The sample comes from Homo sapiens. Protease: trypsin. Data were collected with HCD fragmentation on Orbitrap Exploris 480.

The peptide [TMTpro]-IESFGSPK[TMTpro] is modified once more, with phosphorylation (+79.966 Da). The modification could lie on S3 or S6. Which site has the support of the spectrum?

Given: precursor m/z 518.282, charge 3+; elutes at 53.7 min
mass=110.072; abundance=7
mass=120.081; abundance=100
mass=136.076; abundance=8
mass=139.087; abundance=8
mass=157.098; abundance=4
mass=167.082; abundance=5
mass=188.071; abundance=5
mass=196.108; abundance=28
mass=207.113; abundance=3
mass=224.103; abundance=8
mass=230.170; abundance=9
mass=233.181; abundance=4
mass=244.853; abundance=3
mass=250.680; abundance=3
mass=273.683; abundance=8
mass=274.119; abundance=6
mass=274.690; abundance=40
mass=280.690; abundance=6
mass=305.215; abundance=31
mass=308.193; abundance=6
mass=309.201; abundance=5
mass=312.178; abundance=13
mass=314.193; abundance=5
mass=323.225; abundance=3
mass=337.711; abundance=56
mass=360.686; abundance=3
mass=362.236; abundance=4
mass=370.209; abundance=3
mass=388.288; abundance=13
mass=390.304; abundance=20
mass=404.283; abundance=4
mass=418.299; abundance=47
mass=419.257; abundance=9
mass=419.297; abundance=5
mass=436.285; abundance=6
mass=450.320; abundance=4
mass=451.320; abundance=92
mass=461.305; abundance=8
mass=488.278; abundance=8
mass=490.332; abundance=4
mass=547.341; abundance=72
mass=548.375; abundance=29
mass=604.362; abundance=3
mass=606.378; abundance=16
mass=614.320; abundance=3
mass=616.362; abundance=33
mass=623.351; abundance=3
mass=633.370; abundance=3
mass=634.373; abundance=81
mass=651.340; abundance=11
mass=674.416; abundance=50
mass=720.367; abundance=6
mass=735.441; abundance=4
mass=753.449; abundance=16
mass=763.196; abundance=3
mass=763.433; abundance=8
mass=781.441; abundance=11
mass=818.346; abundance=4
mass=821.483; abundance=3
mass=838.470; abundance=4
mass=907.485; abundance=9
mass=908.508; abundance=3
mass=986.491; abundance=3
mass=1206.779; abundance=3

b_3 at 634.373, b_4 at 781.441 and b_5 at 838.470 can be explained by S6 but not by S3. The site is S6, that is, [TMTpro]-IESFGS[Phospho]PK[TMTpro].

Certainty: 0.99
Annotated peaks: [(120.081, "immonium F"), (274.690, "y_2(2+)"), (305.215, "cleaved tag"), (309.201, "y_3-98(2+)"), (337.711, "y_4-98(2+)"), (390.304, "a_1"), (418.299, "b_1"), (451.320, "y_1"), (547.341, "b_2"), (548.375, "y_2"), (606.378, "a_3"), (616.362, "b_3-18"), (634.373, "b_3"), (674.416, "y_4-98"), (753.449, "a_4"), (763.433, "b_4-18"), (781.441, "b_4"), (821.483, "y_5-98"), (838.470, "b_5"), (907.485, "b_6-98"), (908.508, "y_6-98")]